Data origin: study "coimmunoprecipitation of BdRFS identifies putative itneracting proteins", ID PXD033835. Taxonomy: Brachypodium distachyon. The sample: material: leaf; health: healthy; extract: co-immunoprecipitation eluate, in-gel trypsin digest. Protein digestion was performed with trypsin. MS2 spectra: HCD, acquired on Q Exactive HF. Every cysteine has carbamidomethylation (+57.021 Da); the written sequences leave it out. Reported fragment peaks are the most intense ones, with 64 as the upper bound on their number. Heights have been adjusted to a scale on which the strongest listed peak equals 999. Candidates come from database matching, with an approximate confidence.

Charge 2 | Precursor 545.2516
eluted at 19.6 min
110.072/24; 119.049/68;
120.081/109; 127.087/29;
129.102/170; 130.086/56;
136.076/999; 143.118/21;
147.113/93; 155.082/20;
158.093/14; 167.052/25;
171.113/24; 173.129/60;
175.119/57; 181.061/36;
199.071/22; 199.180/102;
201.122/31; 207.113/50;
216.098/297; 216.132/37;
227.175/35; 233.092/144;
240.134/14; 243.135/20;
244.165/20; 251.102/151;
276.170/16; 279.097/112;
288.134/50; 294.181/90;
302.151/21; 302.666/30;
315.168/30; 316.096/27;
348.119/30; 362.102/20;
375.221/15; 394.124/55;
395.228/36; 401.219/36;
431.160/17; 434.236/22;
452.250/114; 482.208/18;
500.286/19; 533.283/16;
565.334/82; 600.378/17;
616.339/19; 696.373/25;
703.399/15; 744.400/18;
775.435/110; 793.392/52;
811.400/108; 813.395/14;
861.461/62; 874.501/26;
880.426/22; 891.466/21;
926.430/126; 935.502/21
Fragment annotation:
imm F	120.08
y1-H2O	129.10
y1-NH3	130.09
imm Y	136.08
int. LG-CO	143.12
y1	147.11
int. LG	171.11
a2	251.10
y2-H2O	276.17
b2	279.10
y2	294.18
int. MLG	302.15
int. DS[Formyl]M	362.10
b3	394.12
y3	395.23
y4-H2O	434.24
y4	452.25
y5	565.33
y6	696.37
y7-H2O	793.39
y7	811.40
y8	926.43
Assignment: YDS[Formyl]MLGTFK (prob. 0.90)
Modified residues: formylation on S3; Formula: C49H72N10O16S; Intensity explained: 59%; Bonds covered: 8 of 8; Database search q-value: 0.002; Precursor neutral mass: 1088.489 Da; Residues whose order the peaks leave open: none